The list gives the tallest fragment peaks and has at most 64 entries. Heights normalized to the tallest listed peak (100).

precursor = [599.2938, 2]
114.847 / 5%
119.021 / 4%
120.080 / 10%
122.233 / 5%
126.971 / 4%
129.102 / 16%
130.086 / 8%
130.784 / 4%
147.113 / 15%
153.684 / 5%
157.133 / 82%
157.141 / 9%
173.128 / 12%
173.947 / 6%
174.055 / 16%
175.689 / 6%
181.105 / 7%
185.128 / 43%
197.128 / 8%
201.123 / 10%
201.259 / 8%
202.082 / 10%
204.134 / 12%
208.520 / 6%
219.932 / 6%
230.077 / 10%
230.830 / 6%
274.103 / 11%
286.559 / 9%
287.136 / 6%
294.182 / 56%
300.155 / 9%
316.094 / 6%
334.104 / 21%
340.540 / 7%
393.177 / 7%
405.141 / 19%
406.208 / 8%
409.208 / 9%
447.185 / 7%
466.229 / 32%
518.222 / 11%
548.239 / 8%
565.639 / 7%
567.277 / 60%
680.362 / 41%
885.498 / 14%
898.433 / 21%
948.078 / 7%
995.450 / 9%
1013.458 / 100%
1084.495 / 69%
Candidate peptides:
1. LADW[Dioxidation]LTGDFK - good, 90%
PTMs: dioxidation on W4
Precursor mass error: +1.4 ppm
Explained intensity: 74%
Protein match: SusC-like TonB-dependent receptor (Fjoh_4814, A5FAF5)
Species: Flavobacterium johnsoniae
Measured neutral mass: 1196.573 Da
Stretches of unproven order: none
Ions assigned: 120.080 -> immonium F | 129.102 -> y1-H2O | 130.086 -> y1-NH3 | 147.113 -> y1 | 157.133 -> a2 | 185.128 -> b2 | 274.103 -> int. TGD | 294.182 -> y2 | 300.155 -> b3 | 334.104 -> int. DW[Dioxidation] | 405.141 -> int. ADW[Dioxidation] | 409.208 -> y3 | 447.185 -> int. DW[Dioxidation]L | 466.229 -> y4 | 518.222 -> b4 | 548.239 -> int. DW[Dioxidation]LT | 567.277 -> y5 | 680.362 -> y6 | 898.433 -> y7 | 995.450 -> y8-H2O | 1013.458 -> y8 | 1084.495 -> y9

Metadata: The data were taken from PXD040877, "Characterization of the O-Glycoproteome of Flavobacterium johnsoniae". The sample analysed here came from Flavobacterium johnsoniae UW101. Conditions of this sample: strain: UW101; extract: SDS-PAGE gel bands, trypsin digest. Digest: trypsin. Tandem mass spectra were obtained on Orbitrap Fusion Lumos.